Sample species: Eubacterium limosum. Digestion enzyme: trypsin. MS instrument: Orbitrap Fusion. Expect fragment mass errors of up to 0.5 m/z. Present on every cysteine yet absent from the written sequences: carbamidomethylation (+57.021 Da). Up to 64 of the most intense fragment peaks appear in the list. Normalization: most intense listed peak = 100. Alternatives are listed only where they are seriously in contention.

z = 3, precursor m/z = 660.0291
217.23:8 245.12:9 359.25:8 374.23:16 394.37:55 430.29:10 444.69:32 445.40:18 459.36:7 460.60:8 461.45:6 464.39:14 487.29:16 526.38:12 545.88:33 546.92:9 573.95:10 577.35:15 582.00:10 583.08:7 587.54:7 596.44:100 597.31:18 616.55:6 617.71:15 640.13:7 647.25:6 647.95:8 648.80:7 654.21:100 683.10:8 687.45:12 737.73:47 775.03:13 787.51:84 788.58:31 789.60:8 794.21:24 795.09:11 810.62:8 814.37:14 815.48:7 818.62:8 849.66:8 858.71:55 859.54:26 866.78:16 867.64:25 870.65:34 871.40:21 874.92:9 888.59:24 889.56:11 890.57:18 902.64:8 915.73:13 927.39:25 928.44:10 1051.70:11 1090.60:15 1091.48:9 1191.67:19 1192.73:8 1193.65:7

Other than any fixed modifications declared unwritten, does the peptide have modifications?
No.

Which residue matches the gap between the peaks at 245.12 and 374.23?
The residue mass of glutamate (E) is 129.04, which matches the gap of 129.11.

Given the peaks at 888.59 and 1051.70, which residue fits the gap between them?
A residue mass of 163.06, that of tyrosine (Y), matches the observed gap of 163.11.

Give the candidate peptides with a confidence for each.
MLELPTELYTPIFAIAR
How sure: 0.99

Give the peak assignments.
217.23 a2
245.12 b2
359.25 y3
374.23 b3
394.37 y7(2+)
430.29 y4
444.69 y8(2+)
459.36 a4
464.39 b8(2+)
487.29 b4
526.38 y9(2+)
545.88 b9(2+)
573.95 y10-18(2+)
577.35 y5
587.54 b10-18(2+)
596.44 b10(2+)
647.25 y11(2+)
654.21 parent-18(3+)
775.03 b13(2+)
787.51 y7
788.58 y7 iso1
810.62 b14(2+)
814.37 b7
815.48 b7 iso1
867.64 y15(2+)
888.59 y8
889.56 y8 iso1
902.64 b16(2+)
927.39 b8
928.44 b8 iso1
1051.70 y9
1090.60 b9
1091.48 b9 iso1
1191.67 b10
1192.73 b10 iso1

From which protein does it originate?
Citrate synthase (B2M23_17935, A0A1H0MUU0), residues 399 to 415.

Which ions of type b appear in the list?
b2, b3, b4, b7, b8, b9, b10, b13, b14 and b16.

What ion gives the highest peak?
Ion b10(2+) is the peak at m/z 596.44: the first 10 residues (MLELPTELYT), charge 2+.

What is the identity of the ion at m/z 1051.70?
m/z 1051.70 is identified as y9, representing the last 9 residues (YTPIFAIAR), charge 1+.